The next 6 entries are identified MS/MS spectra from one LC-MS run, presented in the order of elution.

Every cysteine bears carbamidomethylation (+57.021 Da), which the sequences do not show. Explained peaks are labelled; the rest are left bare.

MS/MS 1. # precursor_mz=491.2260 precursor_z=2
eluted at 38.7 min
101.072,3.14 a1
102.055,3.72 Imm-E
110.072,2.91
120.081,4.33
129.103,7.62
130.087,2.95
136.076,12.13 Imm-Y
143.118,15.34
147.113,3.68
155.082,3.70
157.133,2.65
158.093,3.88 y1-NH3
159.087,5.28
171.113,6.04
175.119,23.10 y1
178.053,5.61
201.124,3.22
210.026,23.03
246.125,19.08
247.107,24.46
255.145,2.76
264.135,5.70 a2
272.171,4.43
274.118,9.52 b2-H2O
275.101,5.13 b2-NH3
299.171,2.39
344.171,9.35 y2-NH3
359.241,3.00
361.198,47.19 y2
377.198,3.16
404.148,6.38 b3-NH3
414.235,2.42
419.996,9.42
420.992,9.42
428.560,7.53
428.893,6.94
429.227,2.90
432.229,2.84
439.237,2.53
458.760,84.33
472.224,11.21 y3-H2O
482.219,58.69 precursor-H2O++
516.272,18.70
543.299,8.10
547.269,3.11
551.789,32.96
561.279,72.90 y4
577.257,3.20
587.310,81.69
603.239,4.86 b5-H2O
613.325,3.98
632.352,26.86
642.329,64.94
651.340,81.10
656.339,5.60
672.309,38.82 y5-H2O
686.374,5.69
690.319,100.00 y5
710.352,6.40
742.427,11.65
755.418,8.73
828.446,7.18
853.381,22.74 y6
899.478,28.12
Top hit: QYEAEWR - 0.99
Modified residues: none | Monoisotopic mass: 980.4352 Da | Share of listed intensity explained: 39% | Bond coverage: 5 of 6 | Species: Chlamydomonas reinhardtii | Precursor neutral mass: 980.437 Da

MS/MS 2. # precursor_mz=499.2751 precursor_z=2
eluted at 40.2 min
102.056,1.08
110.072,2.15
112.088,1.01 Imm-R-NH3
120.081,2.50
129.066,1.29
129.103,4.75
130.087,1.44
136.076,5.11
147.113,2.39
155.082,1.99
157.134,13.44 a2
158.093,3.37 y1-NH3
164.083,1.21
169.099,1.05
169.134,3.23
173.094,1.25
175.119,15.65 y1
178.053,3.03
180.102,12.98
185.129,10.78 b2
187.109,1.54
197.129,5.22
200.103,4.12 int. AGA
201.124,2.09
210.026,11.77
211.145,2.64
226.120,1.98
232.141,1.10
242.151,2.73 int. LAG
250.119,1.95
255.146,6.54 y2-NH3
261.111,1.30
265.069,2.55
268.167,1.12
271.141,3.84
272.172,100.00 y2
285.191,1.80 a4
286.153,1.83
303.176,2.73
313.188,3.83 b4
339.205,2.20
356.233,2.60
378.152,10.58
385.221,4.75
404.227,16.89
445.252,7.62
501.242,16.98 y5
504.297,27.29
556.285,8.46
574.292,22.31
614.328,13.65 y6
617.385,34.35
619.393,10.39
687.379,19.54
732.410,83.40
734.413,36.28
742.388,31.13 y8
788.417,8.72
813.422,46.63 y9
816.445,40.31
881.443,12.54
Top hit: ALAGALGGDPR - 0.99
Modified residues: none | Monoisotopic mass: 996.5352 Da | Share of listed intensity explained: 38% | Bond coverage: 7 of 10 | Species: Chlamydomonas reinhardtii | Precursor neutral mass: 996.536 Da

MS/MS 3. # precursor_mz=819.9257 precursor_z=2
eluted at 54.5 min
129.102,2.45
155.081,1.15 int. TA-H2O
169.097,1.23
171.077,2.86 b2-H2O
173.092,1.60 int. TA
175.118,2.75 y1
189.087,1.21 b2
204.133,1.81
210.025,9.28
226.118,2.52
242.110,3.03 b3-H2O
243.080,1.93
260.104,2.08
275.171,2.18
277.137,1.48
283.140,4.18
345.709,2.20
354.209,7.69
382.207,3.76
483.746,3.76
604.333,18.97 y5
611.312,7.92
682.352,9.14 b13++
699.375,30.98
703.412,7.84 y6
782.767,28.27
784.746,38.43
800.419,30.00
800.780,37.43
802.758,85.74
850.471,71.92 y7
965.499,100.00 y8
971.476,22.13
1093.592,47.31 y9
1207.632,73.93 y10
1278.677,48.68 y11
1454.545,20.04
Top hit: STATANKDFVNTLTR - 0.99
Modified residues: none | Monoisotopic mass: 1637.8373 Da | Share of listed intensity explained: 53% | Bond coverage: 10 of 14 | Species: Chlamydomonas reinhardtii | Precursor neutral mass: 1637.837 Da

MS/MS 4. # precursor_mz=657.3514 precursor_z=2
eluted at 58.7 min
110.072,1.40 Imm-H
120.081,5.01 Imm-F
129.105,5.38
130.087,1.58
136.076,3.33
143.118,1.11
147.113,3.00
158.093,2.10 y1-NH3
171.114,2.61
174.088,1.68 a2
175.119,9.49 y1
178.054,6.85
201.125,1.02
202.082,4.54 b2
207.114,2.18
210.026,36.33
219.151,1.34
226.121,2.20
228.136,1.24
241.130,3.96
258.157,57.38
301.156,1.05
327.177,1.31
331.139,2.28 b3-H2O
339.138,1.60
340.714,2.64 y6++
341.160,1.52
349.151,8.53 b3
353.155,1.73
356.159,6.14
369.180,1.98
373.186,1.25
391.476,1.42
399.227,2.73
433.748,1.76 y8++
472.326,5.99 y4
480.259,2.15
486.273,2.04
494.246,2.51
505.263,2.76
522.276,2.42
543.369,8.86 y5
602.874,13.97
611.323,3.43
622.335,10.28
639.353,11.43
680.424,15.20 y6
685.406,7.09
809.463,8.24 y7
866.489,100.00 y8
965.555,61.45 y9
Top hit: NSFVGEHAAILR - 0.99
Modified residues: none | Monoisotopic mass: 1312.6888 Da | Share of listed intensity explained: 53% | Bond coverage: 8 of 11 | Species: Chlamydomonas reinhardtii | Precursor neutral mass: 1312.688 Da

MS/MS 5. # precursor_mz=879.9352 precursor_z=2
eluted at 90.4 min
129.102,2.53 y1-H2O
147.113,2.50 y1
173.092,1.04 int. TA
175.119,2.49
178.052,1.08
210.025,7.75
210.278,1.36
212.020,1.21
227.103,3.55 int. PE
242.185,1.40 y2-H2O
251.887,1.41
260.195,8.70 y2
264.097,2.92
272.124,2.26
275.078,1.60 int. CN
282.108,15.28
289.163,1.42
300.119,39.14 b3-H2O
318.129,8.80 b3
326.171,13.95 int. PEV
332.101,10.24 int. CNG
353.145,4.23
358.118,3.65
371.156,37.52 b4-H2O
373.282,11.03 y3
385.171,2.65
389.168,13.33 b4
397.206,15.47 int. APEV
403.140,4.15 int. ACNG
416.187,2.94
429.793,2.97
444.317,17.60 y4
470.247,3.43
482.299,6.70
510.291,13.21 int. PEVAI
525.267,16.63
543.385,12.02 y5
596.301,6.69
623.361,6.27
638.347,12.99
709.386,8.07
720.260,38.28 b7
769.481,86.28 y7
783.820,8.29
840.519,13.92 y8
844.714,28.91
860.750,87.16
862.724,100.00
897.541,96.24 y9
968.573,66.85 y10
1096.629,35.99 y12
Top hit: [Acetyl]-SSTACNGAAGAPEVAILK - 0.99
Modified residues: acetylation on the N-terminus | Monoisotopic mass: 1757.8618 Da | Share of listed intensity explained: 62% | Bond coverage: 13 of 17 | Species: Chlamydomonas reinhardtii | Precursor neutral mass: 1757.856 Da

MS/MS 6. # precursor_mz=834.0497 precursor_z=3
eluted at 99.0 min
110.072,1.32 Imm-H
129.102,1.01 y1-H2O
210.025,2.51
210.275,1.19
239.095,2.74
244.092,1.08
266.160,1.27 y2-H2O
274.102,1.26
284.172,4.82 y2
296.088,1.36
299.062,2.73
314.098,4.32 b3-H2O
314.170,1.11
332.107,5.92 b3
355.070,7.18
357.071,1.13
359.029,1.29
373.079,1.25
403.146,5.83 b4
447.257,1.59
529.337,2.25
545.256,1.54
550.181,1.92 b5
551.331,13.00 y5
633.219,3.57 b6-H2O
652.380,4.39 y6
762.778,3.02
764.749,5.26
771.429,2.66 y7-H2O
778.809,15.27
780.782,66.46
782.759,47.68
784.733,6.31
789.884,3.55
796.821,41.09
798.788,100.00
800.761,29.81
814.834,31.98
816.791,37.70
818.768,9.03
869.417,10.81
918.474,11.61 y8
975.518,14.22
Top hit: [Acetyl]-SSDAM[Oxidation]TINESLM[Oxidation]EVEHTPAVHK - 0.90
Modified residues: acetylation on the N-terminus, oxidation on M5 and oxidation on M12 | Monoisotopic mass: 2499.1258 Da | Share of listed intensity explained: 12% | Bond coverage: 7 of 21 | Precursor neutral mass: 2499.127 Da

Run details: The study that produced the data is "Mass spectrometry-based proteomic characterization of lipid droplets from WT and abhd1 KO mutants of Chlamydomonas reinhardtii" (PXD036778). Sample: Chlamydomonas reinhardtii. Experimental condition: material: isolated lipid droplets; treatment: nitrogen starvation; genotype: wild type. Proteins were cut into peptides with trypsin. Recorded on Q Exactive HF.